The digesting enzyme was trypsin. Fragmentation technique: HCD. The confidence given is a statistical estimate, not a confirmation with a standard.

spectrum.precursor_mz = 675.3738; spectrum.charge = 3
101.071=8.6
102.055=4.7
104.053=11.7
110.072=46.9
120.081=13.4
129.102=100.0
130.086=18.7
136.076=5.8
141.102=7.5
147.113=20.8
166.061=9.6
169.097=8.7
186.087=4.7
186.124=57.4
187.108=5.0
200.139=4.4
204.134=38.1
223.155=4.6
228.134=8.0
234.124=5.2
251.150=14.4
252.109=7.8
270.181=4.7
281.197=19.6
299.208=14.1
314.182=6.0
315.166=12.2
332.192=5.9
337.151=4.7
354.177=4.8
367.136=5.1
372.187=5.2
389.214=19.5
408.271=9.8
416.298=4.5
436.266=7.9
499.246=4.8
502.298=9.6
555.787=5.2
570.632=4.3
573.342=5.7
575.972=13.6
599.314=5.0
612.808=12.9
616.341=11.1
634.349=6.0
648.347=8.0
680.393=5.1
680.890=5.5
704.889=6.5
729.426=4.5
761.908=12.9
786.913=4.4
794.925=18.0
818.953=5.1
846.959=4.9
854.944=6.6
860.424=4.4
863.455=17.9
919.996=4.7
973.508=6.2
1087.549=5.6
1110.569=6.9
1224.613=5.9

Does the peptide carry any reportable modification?
The answer is no.

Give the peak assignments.
y1-H2O (129.10); b2 (186.12); immonium H (110.07); y2 (204.13); y1 (147.11); b3-H2O (281.20); y4 (389.21); y1-NH3 (130.09); y14^2 (794.93); y15^2 (863.46); IH internal (251.15); b3 (299.21); y15^3 (575.97); immonium F (120.08); b13^2 (761.91); y3-NH3 (315.17); y6 (616.34); a4 (408.27); y5 (502.30); b2-NH3 (169.10); immonium Q (101.07); b11^2 (648.35); IN internal (228.13); b4 (436.27); HN internal (252.11); b3-H2O^2 (141.10); y15-NH3^2 (854.94); b12^2 (704.89); y3-H2O (314.18); y3 (332.19); y10^2 (573.34); y12^2 13C (680.89); y4-NH3 (372.19); HND internal (367.14); y12^2 (680.39); y6-NH3 (599.31); y2-NH3 (187.11); b15^2 (846.96); y16^2 (920.00); GQ internal (186.09); IH-CO internal (223.16); y7 (729.43); IN-CO internal (200.14)

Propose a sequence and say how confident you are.
1) GKIHNDVDRFLINLGQGK (0.99)